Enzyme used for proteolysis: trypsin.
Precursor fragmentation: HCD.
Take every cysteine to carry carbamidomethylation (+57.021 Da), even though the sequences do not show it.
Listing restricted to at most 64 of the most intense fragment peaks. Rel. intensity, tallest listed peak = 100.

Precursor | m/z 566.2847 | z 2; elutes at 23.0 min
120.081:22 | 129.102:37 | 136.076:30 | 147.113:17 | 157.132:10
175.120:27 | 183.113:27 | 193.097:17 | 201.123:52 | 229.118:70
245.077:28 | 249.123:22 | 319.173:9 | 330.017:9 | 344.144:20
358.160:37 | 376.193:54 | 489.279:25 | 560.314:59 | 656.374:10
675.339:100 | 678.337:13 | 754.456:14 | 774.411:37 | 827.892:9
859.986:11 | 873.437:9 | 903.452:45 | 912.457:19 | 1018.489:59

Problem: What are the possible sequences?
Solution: IDEVDAIGGSR [99%]

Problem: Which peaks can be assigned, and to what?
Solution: y1 = 175.120 | y3 = 319.173 | y4 = 376.193 | y5 = 489.279 | y6 = 560.314 | y7 = 675.339 | y8 = 774.411 | y9 = 903.452 | y10 = 1018.489 | b2 = 229.118 | b3 = 358.160 | a2 = 201.123 | int(DE) = 245.077 | int(DEV) = 344.144

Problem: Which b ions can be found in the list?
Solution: b2 and b3.